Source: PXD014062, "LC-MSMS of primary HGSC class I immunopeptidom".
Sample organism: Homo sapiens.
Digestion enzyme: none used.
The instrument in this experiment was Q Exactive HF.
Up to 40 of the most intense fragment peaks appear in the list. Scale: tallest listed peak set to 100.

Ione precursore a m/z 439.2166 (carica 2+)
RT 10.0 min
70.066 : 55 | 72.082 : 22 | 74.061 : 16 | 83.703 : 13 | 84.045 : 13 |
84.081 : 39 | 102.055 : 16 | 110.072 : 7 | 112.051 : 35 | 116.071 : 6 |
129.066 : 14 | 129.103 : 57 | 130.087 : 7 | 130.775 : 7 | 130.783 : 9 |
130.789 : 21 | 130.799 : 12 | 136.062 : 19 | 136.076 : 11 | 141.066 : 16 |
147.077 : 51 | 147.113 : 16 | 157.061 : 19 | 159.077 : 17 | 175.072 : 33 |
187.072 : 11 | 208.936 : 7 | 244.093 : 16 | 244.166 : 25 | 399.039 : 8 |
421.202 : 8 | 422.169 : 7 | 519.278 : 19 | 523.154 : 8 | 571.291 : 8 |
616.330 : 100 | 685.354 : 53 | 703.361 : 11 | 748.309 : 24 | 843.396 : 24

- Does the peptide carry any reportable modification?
  No, nothing to report.

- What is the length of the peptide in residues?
  It contains 9 residues.

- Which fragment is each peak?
    147.113 y(1) +K
  244.166 y(2) +P
  519.278 y(5) +TSS
  616.330 y(6) +P
  703.361 y(7) +S
  175.072 b(2) +SS
  129.103 y(1)-H2O
  130.087 y(1)-NH3
  685.354 y(7)-H2O
  157.061 b(2)-H2O
  244.093 b(3)-H2O
  147.077 a(2)
  70.066 immonium P
  74.061 immonium T
  84.081 immonium K-NH3

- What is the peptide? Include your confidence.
  SSSPTSSPK [98%]

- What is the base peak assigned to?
  At m/z 616.330: y(6), corresponding to the last 6 residues (PTSSPK), charge 1+.

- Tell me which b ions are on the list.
  b2.

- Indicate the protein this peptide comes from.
  KAT8 regulatory NSL complex subunit 3 (KANSL3, Q9P2N6), residues 534 to 542.

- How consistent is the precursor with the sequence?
  The calculated m/z is 439.2167, so the error is -0.3 ppm.